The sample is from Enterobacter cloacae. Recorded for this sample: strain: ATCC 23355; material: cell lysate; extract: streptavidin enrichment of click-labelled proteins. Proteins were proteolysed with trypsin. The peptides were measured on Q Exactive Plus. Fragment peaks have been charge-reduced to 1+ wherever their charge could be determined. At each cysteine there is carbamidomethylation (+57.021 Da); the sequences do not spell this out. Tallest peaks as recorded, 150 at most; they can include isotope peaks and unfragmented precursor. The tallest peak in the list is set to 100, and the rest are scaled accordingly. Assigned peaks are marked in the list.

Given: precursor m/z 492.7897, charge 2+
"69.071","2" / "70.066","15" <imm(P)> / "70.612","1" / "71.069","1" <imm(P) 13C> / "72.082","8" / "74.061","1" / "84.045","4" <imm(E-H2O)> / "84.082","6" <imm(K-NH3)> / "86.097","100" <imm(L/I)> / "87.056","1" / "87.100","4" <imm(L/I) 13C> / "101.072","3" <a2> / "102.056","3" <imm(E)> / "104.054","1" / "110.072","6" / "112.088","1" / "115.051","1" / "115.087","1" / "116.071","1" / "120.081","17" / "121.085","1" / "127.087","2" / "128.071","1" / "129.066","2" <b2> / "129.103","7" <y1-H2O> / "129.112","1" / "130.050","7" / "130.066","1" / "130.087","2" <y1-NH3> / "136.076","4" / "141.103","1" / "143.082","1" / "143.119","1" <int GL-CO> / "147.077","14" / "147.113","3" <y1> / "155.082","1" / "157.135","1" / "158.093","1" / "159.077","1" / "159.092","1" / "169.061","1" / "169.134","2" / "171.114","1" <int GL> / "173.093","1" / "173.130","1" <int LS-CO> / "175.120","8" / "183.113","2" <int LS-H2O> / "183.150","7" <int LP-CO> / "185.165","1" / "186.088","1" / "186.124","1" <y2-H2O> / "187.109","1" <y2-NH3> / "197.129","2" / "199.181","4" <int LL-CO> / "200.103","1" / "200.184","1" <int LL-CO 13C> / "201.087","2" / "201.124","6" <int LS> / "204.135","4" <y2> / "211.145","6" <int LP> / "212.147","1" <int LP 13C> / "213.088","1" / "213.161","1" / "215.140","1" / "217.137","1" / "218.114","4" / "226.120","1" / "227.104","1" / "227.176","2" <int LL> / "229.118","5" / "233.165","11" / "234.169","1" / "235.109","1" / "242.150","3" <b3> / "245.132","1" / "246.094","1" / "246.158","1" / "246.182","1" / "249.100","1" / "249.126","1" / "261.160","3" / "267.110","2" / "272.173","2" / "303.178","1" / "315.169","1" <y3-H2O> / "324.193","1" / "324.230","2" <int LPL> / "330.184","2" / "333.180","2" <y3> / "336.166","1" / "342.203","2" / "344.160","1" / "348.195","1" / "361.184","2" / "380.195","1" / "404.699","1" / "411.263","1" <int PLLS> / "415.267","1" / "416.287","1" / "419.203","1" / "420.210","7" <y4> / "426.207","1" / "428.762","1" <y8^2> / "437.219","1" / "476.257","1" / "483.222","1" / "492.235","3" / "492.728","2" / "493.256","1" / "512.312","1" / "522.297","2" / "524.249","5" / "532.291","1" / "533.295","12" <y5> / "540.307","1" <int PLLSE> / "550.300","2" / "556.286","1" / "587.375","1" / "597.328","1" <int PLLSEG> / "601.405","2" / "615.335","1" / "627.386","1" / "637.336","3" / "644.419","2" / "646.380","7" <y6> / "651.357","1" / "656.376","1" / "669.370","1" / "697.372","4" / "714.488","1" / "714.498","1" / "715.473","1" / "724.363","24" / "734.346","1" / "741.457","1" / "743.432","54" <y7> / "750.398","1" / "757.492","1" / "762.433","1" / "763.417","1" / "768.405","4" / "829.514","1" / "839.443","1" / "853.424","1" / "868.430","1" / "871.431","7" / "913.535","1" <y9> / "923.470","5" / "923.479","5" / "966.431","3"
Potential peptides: {"AGLPLLSEGK": 0.99}
Mods: none | Explained intensity: 54% | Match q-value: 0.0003 | From protein: Probable septum site-determining protein MinC (minC, A0A7H8UKU4) | Location: 93-102 | Residues whose order the peaks leave open: none